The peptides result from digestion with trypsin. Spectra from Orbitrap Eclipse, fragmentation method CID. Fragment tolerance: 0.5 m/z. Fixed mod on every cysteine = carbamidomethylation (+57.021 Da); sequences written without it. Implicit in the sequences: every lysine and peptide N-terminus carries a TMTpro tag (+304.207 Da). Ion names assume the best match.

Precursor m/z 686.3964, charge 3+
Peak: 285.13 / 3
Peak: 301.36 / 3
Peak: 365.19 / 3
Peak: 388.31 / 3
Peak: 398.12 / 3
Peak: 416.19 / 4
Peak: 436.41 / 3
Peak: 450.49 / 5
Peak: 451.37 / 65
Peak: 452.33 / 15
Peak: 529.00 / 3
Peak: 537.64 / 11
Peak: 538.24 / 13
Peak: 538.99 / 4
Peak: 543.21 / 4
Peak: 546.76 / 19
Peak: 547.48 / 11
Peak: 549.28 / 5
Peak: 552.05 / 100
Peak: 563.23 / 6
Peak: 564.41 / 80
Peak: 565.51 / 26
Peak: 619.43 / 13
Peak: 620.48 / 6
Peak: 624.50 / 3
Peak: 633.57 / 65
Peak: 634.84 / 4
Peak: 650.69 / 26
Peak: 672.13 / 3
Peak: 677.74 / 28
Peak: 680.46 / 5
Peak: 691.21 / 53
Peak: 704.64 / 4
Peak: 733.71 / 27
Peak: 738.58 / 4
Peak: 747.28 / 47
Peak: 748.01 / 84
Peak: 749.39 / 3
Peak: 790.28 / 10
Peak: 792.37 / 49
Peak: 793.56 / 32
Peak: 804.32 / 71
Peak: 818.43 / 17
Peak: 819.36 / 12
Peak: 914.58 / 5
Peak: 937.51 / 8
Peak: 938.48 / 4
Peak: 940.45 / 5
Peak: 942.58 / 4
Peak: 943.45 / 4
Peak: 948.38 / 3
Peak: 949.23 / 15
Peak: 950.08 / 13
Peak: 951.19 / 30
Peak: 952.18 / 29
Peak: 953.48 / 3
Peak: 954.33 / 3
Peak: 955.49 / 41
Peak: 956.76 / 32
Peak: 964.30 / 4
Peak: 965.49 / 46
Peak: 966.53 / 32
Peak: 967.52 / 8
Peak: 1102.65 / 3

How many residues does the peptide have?
12 residues.

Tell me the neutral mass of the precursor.
Neutral mass = 3 × (m/z − 1.00728) = 2056.167 Da.

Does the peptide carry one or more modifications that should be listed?
Modifications to report: none.

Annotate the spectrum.
y1 451.37
y2 564.41
y3 677.74
y4 792.37
y5 955.49
y6++ 546.76
y9++ 704.64
b1 436.41
b2 549.28
b5 818.43
b6 965.49
b7 1102.65
b7++ 552.05
b8++ 633.57
b9++ 691.21
b11++ 804.32
y6-NH3++ or y6-H2O++ 538.24
b10++ or b4 747.28
y1 iso1 452.33
y2 iso1 565.51
y4 iso1 793.56
b6 iso1 966.53

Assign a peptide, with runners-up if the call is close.
- MLTPAFHYDILK, near certain, 99%